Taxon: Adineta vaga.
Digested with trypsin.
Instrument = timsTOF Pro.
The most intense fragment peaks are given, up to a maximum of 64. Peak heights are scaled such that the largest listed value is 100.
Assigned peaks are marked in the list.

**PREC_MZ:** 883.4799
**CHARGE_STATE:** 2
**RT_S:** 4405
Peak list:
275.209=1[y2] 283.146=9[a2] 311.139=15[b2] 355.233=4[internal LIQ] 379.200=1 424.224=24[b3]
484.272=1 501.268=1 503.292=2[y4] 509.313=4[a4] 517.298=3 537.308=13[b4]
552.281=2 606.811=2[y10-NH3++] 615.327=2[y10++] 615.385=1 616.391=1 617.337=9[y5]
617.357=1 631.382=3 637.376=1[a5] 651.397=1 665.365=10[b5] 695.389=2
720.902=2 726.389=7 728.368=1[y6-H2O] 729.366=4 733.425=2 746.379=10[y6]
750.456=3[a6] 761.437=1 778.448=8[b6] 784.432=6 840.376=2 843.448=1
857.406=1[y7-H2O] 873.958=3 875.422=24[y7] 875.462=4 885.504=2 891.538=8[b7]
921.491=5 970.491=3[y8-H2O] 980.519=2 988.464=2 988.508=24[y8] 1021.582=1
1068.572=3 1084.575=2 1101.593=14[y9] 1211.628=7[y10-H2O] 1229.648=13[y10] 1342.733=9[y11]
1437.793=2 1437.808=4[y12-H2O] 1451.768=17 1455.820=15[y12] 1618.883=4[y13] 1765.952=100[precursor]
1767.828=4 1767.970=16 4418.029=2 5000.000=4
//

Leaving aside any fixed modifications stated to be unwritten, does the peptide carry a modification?
Modifications to report: none.

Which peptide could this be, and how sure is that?
FYLIQLLEENNNKK
Chance of being right: 99%

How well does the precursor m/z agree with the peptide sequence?
Theoretical m/z = 883.4778, thus error = +2.4 ppm.